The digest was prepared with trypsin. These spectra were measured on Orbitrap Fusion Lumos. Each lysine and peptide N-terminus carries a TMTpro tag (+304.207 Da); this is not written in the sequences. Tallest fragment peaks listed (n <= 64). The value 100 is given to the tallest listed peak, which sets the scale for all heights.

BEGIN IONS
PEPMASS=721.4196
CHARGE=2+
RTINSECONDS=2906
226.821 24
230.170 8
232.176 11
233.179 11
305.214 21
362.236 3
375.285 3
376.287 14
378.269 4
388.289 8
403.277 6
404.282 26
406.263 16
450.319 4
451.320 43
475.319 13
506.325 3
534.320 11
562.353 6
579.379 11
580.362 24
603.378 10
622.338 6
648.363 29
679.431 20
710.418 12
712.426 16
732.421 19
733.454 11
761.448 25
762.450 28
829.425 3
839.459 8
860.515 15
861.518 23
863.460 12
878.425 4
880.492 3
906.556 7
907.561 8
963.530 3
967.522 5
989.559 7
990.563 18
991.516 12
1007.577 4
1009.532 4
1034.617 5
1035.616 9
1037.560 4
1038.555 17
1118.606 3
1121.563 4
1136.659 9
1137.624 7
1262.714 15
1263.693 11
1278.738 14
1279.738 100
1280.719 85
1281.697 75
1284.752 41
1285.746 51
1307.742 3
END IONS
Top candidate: VAQEMQK 99%
PTMs: only the fixed ones; Chemical formula: C50[13C]14H110N12[15N]4O18S; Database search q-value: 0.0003; Precursor neutral mass: 1440.825 Da; Stretches of unproven order: none
Annotation:
451.32  y_1
404.28  b_1
305.21  cleaved tag
732.42  b_4
1038.56  y_6
376.29  a_1
475.32  b_2
710.42  y_3
991.52  b_6
863.46  b_5
579.38  y_2
603.38  b_3
839.46  y_4
562.35  y_2-NH3
967.52  y_5
963.53  a_6
Another precursor seems to contribute: TQNIVEK/2 at m/z 720.44, with b_2 534.32, y_2 580.36, b_3 648.36, y_3 679.43, b_4 761.45, b_5 860.52, y_5 906.56, b_6 989.56, y_6 1034.62